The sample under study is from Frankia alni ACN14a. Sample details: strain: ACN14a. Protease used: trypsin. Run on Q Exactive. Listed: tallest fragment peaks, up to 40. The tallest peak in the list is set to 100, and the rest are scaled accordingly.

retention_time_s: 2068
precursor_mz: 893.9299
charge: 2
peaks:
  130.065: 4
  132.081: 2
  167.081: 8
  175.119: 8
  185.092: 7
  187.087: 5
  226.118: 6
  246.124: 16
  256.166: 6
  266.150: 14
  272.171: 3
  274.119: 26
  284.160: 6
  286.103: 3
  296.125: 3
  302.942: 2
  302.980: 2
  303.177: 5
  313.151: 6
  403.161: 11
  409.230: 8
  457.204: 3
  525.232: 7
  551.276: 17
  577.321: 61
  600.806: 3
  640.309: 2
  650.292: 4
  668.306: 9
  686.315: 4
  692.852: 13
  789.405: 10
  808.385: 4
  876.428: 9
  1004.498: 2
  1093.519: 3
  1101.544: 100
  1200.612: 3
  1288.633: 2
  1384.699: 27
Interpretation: SWEPSVPQSPDPAPHR
How sure: 99%
Also possible: -
PTMs: none
Formula: C79H115N23O25
Error: +1.0 ppm
Observed mass: 1785.845 Da
Residues the ladder does not order: S1-W2, P4-S5, P10-D11, P12-A13, P14-H15
Peak annotations: internal PS-H2O (167.081); y1 (175.119); internal PS (185.092); internal PQ (226.118); a2 (246.124); internal PAP (266.150); b2 (274.119); internal PSV (284.160); internal PQS (313.151); b3 (403.161); y3 (409.230); internal PQSPD (525.232); y10²⁺ (551.276); y5 (577.321); y11²⁺ (600.806); b6-H2O (668.306); b6 (686.315); y13²⁺ (692.852); y7 (789.405); y8 (876.428); y9 (1004.498); y10 (1101.544); y11 (1200.612); y13 (1384.699)